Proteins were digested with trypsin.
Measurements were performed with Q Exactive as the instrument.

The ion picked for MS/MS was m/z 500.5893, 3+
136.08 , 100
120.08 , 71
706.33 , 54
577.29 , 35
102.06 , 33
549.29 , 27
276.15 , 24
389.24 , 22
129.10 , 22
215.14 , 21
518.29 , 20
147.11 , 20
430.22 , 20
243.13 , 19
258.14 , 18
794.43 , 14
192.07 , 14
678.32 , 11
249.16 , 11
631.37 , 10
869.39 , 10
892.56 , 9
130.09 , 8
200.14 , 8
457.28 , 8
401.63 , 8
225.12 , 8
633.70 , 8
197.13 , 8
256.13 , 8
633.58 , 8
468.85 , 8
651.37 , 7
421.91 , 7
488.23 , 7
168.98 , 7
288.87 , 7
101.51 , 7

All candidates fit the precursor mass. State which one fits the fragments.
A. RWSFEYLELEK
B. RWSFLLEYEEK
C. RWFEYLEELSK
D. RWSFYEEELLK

A fits best.

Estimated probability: 99%
Peak annotations: 102.06 (imm E), 120.08 (imm F), 129.10 (y1-H2O), 130.09 (y1-NH3), 136.08 (imm Y), 147.11 (y1), 215.14 (internal LE-CO), 225.12 (internal LE-H2O), 243.13 (internal LE), 258.14 (y2-H2O), 276.15 (y2), 389.24 (y3), 430.22 (b3), 518.29 (y4), 549.29 (a4), 577.29 (b4), 631.37 (y5), 706.33 (b5), 794.43 (y6), 869.39 (b6)